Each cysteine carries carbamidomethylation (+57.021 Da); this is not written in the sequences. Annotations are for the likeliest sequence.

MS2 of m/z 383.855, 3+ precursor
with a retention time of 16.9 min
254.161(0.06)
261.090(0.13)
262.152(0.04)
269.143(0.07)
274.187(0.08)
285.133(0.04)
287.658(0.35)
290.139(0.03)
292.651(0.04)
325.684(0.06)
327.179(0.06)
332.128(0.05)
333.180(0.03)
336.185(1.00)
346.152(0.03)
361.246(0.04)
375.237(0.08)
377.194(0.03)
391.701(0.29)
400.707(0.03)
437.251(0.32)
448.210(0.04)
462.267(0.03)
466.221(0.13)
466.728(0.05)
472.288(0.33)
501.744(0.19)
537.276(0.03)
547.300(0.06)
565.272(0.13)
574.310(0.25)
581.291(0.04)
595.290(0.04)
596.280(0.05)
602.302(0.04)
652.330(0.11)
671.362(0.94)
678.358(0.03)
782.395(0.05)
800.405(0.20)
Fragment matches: 274.187 -> y2; 437.251 -> y3; 574.310 -> y4; 287.658 -> y4++; 671.362 -> y5; 336.185 -> y5++; 800.405 -> y6; 400.707 -> y6++; 501.744 -> y8++; 782.395 -> y6-H2O; 391.701 -> y6-H2O++; 261.090 -> int. ME; 332.128 -> int. AME
Putative IDs:
* FAMEPHYVR (confidence 99%)
Modifications: none
Theoretical neutral mass: 1148.5437 Da
Bonds covered: 6 of 8
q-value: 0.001
Protein match: Peptidase family M22, nonpeptidase-like protein (MXAN_2559, Q1D995)
Protein's organism: Myxococcus xanthus
Observed mass: 1148.543 Da
Termini: one end was not made by the enzyme

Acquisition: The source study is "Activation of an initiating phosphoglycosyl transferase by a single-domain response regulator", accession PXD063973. The sample originates from Myxococcus xanthus DK 1622. Sample details: strain: DK1622 background; material: cells. The peptides result from digestion with trypsin. Recorded with HCD fragmentation (instrument: Orbitrap Exploris 480).